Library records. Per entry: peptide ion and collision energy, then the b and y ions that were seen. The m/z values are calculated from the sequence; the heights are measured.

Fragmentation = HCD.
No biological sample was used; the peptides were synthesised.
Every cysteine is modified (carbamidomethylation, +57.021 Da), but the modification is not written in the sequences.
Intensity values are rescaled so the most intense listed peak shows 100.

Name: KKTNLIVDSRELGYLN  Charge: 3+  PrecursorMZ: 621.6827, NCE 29
<pre>
129.1022 / 7 b2(2+)
133.0608 / 62 y1
246.1448 / 16 y2
257.1972 / 3 b2
349.7316 / 3 b6(2+)
409.2082 / 2 y3
585.3719 / 5 b5
642.8671 / 3 b11(2+)
698.4559 / 4 b6
699.4092 / 11 b12(2+)
727.9199 / 33 b13(2+)
809.4516 / 100 b14(2+)
865.9936 / 77 b15(2+)
912.5513 / 4 b8
1066.5164 / 4 y9
1165.5848 / 2 y10
</pre>

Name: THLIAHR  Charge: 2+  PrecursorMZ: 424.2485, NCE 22
<pre>
175.1190 / 9 y1
239.1139 / 75 b2
312.1779 / 4 y2
352.1979 / 32 b3
373.7246 / 34 y6(2+)
383.2150 / 17 y3
465.2820 / 7 b4
496.2990 / 44 y4
536.3191 / 4 b5
609.3831 / 100 y5
673.3780 / 4 b6
</pre>

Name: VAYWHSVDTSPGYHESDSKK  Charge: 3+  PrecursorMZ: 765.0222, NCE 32
<pre>
147.1128 / 47 y1
171.1128 / 20 b2
275.2078 / 8 y2
334.1761 / 38 b3
362.2398 / 41 y3
415.7038 / 22 y7(2+)
477.2667 / 5 y4
479.7245 / 6 b8(2+)
497.2354 / 10 y8(2+)
520.2554 / 11 b4
525.7462 / 6 y9(2+)
530.2484 / 3 b9(2+)
564.2988 / 21 y5
574.2725 / 100 y10(2+)
617.7886 / 10 y11(2+)
657.3143 / 28 b5
668.3124 / 17 y12(2+)
693.3414 / 29 y6
725.8259 / 11 y13(2+)
732.3331 / 19 b13(2+)
744.3464 / 12 b6
775.3601 / 11 y14(2+)
800.8626 / 8 b14(2+)
818.8761 / 41 y15(2+)
830.4003 / 38 y7
843.4148 / 7 b7
865.3839 / 4 b15(2+)
887.4056 / 66 y16(2+)
958.4418 / 20 b8
966.4134 / 14 b17(2+)
980.4452 / 15 y17(2+)
993.4636 / 7 y8
1009.9294 / 4 b18(2+)
1050.4851 / 18 y9
1059.4894 / 6 b9
1061.9769 / 6 y18(2+)
1073.9769 / 6 b19(2+)
1097.4955 / 3 y19(2+)
1146.5215 / 12 b10
1147.5378 / 75 y10
1234.5698 / 9 y11
1300.5957 / 6 b12
1335.6176 / 9 y12
1450.6445 / 9 y13
1463.6591 / 5 b13
1549.7129 / 4 y14
1636.7449 / 4 y15
</pre>

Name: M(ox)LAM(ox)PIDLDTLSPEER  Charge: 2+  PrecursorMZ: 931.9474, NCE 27
<pre>
175.1190 / 3 y1
261.1267 / 29 b2
304.1616 / 9 y2
332.1638 / 39 b3
479.1992 / 44 b4
530.2569 / 27 y4
617.2889 / 25 y5
689.3361 / 6 b6
692.8514 / 18 y12(2+)
730.3730 / 5 y6
766.3691 / 11 y13(2+)
801.8876 / 2 y14(2+)
804.3630 / 3 b7
831.4207 / 13 y7
917.4471 / 2 b8
946.4476 / 13 y8
1032.4740 / 1 b9
1059.5317 / 13 y9
1174.5586 / 24 y10
1246.6058 / 2 b11
1287.6427 / 4 y11
1333.6378 / 2 b12
1384.6954 / 100 y12
1531.7308 / 15 y13
1602.7679 / 7 y14
</pre>

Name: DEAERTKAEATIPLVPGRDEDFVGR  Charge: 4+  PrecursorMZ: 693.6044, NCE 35
<pre>
175.1190 / 6 y1
232.1404 / 1 y2
245.0768 / 14 b2
316.1139 / 3 b3
451.2223 / 3 b8(2+)
478.2773 / 14 y4
486.2563 / 7 y13(3+)
515.7437 / 3 b9(2+)
551.2622 / 3 b10(2+)
574.2782 / 28 y10(2+)
601.2576 / 2 b5
601.7860 / 4 b11(2+)
623.8124 / 13 y11(2+)
624.3268 / 8 y17(3+)
658.3281 / 2 b12(2+)
680.3544 / 9 y12(2+)
702.3053 / 2 b6
722.3468 / 2 y6
728.8808 / 100 y13(2+)
785.4229 / 5 y14(2+)
830.4003 / 2 b7
835.9467 / 5 y15(2+)
843.1136 / 2 y23(3+)
871.4652 / 3 y16(2+)
901.4374 / 1 b8
1030.4800 / 2 b9
</pre>

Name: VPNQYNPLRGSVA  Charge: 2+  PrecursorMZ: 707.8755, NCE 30
<pre>
189.1234 / 6 y2
197.1284 / 13 b2
311.1714 / 8 b3
439.2299 / 11 b4
489.2780 / 6 y5
541.7907 / 11 b9(2+)
602.2933 / 6 b5
613.8174 / 24 b11(2+)
658.3413 / 100 y12(2+)
663.3517 / 16 b12(2+)
699.4148 / 54 y7
716.3362 / 10 b6
813.4577 / 38 y8
976.5211 / 43 y9
1104.5796 / 19 y10
1218.6226 / 32 y11
1226.6277 / 4 b11
1315.6753 / 4 y12
</pre>